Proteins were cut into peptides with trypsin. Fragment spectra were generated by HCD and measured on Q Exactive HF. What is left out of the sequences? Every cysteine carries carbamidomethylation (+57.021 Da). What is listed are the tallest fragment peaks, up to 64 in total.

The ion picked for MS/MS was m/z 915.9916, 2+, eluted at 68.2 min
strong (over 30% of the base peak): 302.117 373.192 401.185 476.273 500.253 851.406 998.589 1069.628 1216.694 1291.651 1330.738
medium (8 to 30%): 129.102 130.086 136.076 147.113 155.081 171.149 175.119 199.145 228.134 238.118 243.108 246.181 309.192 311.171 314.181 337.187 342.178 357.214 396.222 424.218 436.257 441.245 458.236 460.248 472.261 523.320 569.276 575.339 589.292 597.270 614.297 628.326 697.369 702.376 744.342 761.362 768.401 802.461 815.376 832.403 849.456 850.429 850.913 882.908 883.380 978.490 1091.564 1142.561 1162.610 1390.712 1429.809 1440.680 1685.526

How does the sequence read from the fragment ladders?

The precursor sits at m/z 915.9916 with charge 2+, so the neutral mass is 1829.969 Da.

y ladder from the C-terminus, baseline water + proton = 19.018:
y1 147.113: +128.095 = K
y 460.248: +313.135 = an unassigned stretch
y 589.292: +129.044 = E
y 702.376: +113.084 = L/I
y 849.456: +147.080 = F
y 978.490: +129.034 = E
y 1091.564: +113.074 = L/I
y 1162.610: +71.046 = A
y 1291.651: +129.041 = E
y 1390.712: +99.061 = V
Whole peptide (MH+) minus the last y ion: 440.26 = an unassigned stretch

From a start of one proton (1.007), the b ions read from the N-terminal end:
b2 199.145: +198.138 = a gap consistent with V + V
b 441.245: +242.100 = a gap that fits N + Q (order open)

The steps fix <gap 198.138><gap 242.100>VEALEFLE<gap 313.135>K, where a mass stands for residues that they leave open. Mass does not tell L from I, so L stands for either.

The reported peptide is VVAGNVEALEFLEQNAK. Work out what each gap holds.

- VV: calculated 198.137, observed 198.138
- AGN: calculated 242.102, observed 242.100
- QNA: calculated 313.139, observed 313.135
Whole peptide: calculated 1829.952 Da, measured 1829.969.

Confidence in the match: 0.90
Peak annotations: 1291.651 = y11, 171.149 = a2, 147.113 = y1, 978.490 = y8, 1162.610 = y10, 849.456 = y7, 199.145 = b2, 129.102 = y1-H2O, 1091.564 = y9, 702.376 = y6, 243.108 = int. AGN, 424.218 = b5-NH3, 589.292 = y5, 460.248 = y4, 130.086 = y1-NH3, 1390.712 = y12, 314.181 = y3-H2O, 441.245 = b5, 228.134 = int. VAG, 309.192 = b4-H2O, 342.178 = int. VAGN
Likely co-fragmented peptide: PGM[+15.9949]VVNFAPVNLVTEVK (2+), giving 155.081 = b2, 246.181 = y2, 302.117 = b3, 401.185 = b4, 476.273 = y4, 500.253 = b5, 575.339 = y5, 614.297 = b6, 761.362 = b7, 802.461 = y7, 832.403 = b8, 998.589 = y9, 1069.628 = y10, 1142.561 = b11, 1216.694 = y11, 1330.738 = y12, 1429.809 = y13